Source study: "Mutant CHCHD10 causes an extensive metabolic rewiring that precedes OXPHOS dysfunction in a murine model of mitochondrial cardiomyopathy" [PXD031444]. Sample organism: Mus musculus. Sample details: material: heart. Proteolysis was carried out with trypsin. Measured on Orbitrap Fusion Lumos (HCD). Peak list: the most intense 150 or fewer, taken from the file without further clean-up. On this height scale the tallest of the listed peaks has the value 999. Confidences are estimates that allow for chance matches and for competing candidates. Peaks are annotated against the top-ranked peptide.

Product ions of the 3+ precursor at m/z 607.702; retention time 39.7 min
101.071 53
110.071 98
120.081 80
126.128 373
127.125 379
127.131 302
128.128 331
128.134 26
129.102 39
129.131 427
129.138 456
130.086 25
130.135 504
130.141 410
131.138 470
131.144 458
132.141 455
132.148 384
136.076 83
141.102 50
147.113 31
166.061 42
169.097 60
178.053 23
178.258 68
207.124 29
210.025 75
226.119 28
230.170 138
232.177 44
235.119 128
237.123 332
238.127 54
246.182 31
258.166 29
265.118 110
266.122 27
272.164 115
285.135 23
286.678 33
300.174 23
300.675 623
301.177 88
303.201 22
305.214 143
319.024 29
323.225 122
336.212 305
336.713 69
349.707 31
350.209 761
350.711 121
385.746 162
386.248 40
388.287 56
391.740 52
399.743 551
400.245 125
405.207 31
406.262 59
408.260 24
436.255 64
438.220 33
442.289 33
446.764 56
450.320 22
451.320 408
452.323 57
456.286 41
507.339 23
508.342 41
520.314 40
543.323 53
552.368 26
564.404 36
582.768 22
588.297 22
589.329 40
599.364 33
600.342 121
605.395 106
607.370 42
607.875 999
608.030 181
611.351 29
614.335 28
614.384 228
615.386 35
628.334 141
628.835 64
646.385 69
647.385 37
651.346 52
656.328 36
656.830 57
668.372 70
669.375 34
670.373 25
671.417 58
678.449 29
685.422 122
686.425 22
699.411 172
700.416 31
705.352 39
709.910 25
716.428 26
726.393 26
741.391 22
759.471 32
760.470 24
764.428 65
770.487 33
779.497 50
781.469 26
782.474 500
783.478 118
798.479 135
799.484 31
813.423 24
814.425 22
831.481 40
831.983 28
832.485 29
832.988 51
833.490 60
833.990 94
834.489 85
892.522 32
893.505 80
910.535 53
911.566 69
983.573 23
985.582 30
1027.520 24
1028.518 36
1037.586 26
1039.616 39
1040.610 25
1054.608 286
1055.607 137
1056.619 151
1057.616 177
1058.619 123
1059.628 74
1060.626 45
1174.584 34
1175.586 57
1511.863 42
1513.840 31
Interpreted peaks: 451.320: y1+, 614.384: y2+, 685.422: y3+, 782.474: y4+, 391.740: y4++, 910.535: y5+, 406.262: b1+, 543.323: b2+, 272.164: b2++, 600.342: b3+, 300.675: b3++, 699.411: b4+, 350.209: b4++, 798.479: b5+, 399.743: b5++, 911.566: b6+, 456.286: b6++, 1039.616: b7+, 520.314: b7++, 893.505: y5-NH3+, 671.417: a4+, 770.487: a5+, 141.102: PA-CO internal, 169.097: PA internal, 226.119: QP internal, 101.071: immonium Q, 110.071: immonium H, 136.076: immonium Y, 305.214: intact tag, 126.128: reporter, 127.125: reporter, 127.131: reporter, 128.128: reporter, 128.134: reporter, 129.131: reporter, 129.138: reporter, 130.135: reporter, 130.141: reporter, 131.138: reporter, 131.144: reporter, 132.141: reporter, 132.148: reporter, 301.177: b3++ M+1, 350.711: b4++ M+1, 400.245: b5++ M+1, 452.323: y1+ M+1, 615.386: y2+ M+1, 686.425: y3+ M+1, 700.416: b4+ M+1, 783.478: y4+ M+1, 799.484: b5+ M+1, 1040.610: b7+ M+1
Best hit: (tmtpro)-THGVVIQPAYK(tmtpro) (confidence 0.99)
Monoisotopic mass: 1820.0805 Da
Intensity explained: 61%
Backbone bonds with an ion: 10 of 10
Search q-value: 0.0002
Protein match: OX-2 membrane glycoprotein (Cd200, O54901)
Location: 81-91
Protein's organism: Mus musculus
Measured neutral mass: 1820.084 Da
Order not fixed by the main ion series: none